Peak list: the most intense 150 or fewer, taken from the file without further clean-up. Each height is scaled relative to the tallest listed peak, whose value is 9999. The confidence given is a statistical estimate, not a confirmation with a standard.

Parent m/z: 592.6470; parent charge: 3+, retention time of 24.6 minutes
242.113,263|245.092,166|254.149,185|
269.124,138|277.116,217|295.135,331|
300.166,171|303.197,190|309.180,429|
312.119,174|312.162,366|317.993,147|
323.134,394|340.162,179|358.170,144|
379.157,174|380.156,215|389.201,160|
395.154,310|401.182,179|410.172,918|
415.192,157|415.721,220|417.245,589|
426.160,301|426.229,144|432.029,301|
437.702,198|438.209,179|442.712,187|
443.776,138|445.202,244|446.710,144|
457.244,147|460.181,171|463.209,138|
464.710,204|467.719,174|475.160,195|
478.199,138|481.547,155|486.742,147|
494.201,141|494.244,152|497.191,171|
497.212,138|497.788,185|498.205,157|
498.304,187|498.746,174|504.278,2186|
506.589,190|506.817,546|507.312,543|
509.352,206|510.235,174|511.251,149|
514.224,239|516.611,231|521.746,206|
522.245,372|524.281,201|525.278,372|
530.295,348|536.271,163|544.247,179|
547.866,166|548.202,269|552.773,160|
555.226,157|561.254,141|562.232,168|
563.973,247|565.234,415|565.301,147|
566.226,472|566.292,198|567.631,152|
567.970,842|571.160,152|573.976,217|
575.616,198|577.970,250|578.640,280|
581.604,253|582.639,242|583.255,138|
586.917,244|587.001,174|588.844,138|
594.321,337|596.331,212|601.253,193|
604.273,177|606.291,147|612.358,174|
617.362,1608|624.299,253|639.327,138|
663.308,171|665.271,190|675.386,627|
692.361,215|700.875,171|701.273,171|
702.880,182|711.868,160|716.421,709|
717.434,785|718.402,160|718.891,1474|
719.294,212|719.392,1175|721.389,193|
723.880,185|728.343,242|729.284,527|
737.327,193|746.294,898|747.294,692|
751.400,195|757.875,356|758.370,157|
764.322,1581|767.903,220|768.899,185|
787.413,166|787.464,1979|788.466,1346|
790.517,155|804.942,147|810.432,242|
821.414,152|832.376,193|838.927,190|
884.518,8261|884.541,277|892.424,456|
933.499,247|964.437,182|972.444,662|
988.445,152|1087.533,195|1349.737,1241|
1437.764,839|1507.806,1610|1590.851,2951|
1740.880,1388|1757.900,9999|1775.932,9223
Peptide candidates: {"GQT[-18.0106]ASSSYKPAVLSNGVK": "high, 85%", "another sequence or form": "very low, 15%"}
Theoretical neutral mass: 1774.9214 Da
Mass error: -1.2 ppm
Explained intensity: 55%
Bonds covered: 14 of 17
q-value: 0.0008
Organism: Caulobacter vibrioides
Residues whose order the peaks leave open: G1-Q2, G16-K18
Explained peaks: internal-T[-18.0106]AS (242.11), b3 (269.12), y3 (303.20), y6^2 (309.18), b4-NH3 (323.13), b4 (340.16), internal-SNGV (358.17), b5-NH3 (410.17), y4 (417.25), b9-H2O^2 (437.70), b9^2 (446.71), b6-NH3 (497.19), y10-NH3^2 (498.30), y5 (504.28), y10^2 (506.82), b6 (514.22), b11-H2O^2 (521.75), b11-NH3^2 (522.25), b7-H2O (583.26), b7 (601.25), y6 (617.36), y13^2 (675.39), y7 (716.42), y14^2 (718.89), y14^2 13C (719.39), b8-H2O (746.29), b8-H2O 13C (747.29), b8 (764.32), y16-NH3^2 (787.41), y8 (787.46), y8 13C (788.47), y9 (884.52), b9 (892.42), b10-NH3 (972.44), y13 (1349.74), y15 (1507.81), y16 (1590.85), precursor (1775.93)

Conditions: Sampled organism(s): Caulobacter vibrioides NA1000. Sample details: strain: NA1000; material: whole cells. Peptides were generated by digestion with trypsin. MS instrument: timsTOF Pro.